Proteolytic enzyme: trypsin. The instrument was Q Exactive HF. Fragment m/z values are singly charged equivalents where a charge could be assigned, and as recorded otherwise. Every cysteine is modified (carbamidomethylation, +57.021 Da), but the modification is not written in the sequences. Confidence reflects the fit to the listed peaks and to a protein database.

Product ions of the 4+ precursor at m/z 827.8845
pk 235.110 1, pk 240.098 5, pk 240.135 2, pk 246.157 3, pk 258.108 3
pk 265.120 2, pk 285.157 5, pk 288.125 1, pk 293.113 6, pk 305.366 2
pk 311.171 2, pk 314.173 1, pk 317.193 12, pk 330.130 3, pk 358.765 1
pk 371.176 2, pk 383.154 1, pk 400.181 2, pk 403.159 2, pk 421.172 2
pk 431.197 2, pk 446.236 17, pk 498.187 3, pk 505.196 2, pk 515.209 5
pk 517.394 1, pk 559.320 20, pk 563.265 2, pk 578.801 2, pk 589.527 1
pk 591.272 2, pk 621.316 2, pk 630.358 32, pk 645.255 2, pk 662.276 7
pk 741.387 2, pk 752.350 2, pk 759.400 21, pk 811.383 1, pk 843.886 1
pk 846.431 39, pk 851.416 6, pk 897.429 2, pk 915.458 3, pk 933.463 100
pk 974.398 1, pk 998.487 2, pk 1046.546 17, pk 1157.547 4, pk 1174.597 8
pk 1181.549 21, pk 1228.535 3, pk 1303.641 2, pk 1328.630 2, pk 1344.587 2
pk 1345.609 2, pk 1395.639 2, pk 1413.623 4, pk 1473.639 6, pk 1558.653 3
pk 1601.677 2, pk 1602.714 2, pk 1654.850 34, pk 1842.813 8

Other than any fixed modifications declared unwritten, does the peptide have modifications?
No, there is none to report.

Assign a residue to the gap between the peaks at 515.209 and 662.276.
Spacing 147.067 -> phenylalanine (F), residue mass 147.068.

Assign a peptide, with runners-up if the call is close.
ANVDDFPLCIHMVSNEYEQLSSEALEAAR
Chance of being right: 0.99

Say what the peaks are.
ion	m/z
y2+	246.157
y3+	317.193
y4+	446.236
y5+	559.320
y6+	630.358
y7+	759.400
y8+	846.431
y9+	933.463
y10+	1046.546
y11+	1174.597
y12+	1303.641
b3+	285.157
b4+	400.181
b5+	515.209
b6+	662.276
b12+	1413.623
b16+	1842.813
y7-H2O+	741.387
y9-H2O+	915.458
y11-H2O++	578.801
b4-NH3+	383.154
b5-NH3+	498.187
b6-NH3+	645.255
int EQ-H2O	240.098
int EQ	258.108
int EY-CO	265.120
int EY	293.113
int EAL	314.173
int VDD	330.130
int PLC	371.176
int YEQ-H2O	403.159
int YEQ	421.172
int PLCIH	621.316